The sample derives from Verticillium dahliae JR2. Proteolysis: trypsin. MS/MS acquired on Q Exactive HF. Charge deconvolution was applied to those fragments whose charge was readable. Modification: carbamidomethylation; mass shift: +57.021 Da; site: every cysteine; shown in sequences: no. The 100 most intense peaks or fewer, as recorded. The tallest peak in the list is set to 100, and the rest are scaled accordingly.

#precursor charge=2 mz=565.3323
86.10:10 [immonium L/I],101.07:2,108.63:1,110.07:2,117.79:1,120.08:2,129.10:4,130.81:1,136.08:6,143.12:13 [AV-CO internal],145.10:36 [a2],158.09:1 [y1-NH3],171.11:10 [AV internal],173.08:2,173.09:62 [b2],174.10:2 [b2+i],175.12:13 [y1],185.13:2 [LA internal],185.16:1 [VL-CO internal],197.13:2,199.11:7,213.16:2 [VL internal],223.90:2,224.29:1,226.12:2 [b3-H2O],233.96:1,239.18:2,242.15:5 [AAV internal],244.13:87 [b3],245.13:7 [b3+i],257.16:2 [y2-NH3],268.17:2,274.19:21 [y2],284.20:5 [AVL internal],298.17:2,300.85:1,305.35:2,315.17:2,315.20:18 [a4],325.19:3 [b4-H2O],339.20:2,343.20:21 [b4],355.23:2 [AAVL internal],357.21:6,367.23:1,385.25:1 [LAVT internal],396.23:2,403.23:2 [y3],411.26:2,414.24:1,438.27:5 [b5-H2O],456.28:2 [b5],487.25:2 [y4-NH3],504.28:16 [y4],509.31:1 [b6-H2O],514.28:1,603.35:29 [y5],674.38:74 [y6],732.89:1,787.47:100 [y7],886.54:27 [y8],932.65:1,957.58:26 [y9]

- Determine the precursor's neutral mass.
  It comes to 1128.650 Da, via (m/z − 1.00728) × 2.

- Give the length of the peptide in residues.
  The peptide is 11 residues long.

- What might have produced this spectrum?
  - TAAVLAVTEVR	99%

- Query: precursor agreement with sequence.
  From the calculated m/z, 565.3324, an error of -0.2 ppm follows.

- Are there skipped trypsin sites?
  No missed cleavages.

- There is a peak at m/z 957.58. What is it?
  That peak, m/z 957.58, is y9: the last 9 residues (AVLAVTEVR), charge 1+.